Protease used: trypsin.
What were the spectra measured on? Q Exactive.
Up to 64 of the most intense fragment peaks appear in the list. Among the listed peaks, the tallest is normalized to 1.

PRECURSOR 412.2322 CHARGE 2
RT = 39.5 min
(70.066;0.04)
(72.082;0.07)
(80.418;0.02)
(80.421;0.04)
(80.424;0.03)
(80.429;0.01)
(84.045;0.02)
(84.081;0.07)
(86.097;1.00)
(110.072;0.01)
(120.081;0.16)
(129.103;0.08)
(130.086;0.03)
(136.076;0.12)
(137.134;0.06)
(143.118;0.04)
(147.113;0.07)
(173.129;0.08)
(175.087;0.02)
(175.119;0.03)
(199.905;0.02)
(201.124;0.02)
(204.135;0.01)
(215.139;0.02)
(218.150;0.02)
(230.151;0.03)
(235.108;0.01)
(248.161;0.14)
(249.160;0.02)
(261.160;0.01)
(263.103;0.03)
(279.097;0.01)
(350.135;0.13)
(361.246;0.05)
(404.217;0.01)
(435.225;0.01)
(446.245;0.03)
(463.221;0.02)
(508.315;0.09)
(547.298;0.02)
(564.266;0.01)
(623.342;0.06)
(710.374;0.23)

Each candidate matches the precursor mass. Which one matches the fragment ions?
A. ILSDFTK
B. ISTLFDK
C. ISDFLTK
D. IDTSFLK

ISDFLTK, option C. Number of matched b and y ions: 3 for A, 4 for B, 8 for C and 3 for D.

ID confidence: confident
Fragment matches: 86.10 imm(L/I) | 710.37 y6+ | 120.08 imm(F) | 248.16 y2+ | 350.14 internal-SDF | 508.32 y4+ | 129.10 y1-H2O+ | 173.13 a2+ | 84.08 imm(K-NH3) | 147.11 y1+ | 623.34 y5+ | 361.25 y3+ | 230.15 y2-H2O+ | 130.09 y1-NH3+ | 263.10 internal-DF | 201.12 b2+ | 463.22 b4+ | 215.14 internal-LT | 235.11 internal-DF-CO | 261.16 internal-FL | 435.23 a4+